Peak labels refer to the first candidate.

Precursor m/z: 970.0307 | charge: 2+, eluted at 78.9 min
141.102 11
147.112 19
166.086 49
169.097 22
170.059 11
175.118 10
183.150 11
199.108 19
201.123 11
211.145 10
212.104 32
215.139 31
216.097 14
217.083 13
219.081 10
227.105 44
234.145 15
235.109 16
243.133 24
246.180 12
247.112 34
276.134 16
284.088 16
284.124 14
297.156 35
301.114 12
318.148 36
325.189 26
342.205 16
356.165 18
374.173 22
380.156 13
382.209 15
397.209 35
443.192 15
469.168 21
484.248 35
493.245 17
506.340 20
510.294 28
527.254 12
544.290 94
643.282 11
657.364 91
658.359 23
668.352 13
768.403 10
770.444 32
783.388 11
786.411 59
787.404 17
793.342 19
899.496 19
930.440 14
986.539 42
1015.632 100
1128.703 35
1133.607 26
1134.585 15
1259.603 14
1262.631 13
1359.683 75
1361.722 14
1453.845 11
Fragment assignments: {"147.112": "y1 +K", "246.180": "y2 +V", "506.340": "y4 +FI", "1015.632": "y9", "1128.703": "y10 +I", "284.088": "b3-H2O", "469.168": "b5-H2O", "793.342": "b8-H2O"}
Matches: {"EGDQGPNIIPADIIFIVK": 0.90}
Mods: none; Mass error: +0.3 ppm; Order taken from the database: E1-I8, P10-I14, F15-I16
Likely also present: VM[Oxidation]AVDALASSHPLSTPASEINTPAQISELFDAISYSK/4 at m/z 969.98, with y2 234.145, b2 247.112, b3 318.148, y3 397.209, y7 783.388, b8 787.404

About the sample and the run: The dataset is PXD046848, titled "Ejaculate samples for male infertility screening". The sample was obtained from Homo sapiens. The study compares the proteome of whole ejaculate with the proteomes of seminal plasma and spermatozoa separated from the same ejaculate. The aim is to judge whether ejaculate can serve as a simple specimen for protein markers of male fertility. Semen came from three healthy normozoospermic fertile donors; each fraction was measured by label-free shotgun proteomics with technical replicate injections. Recorded for this sample: material: whole ejaculate; clinical group: healthy normozoospermic fertile. Proteolysis was carried out with trypsin. The experiment used Q Exactive HF as its mass spectrometer.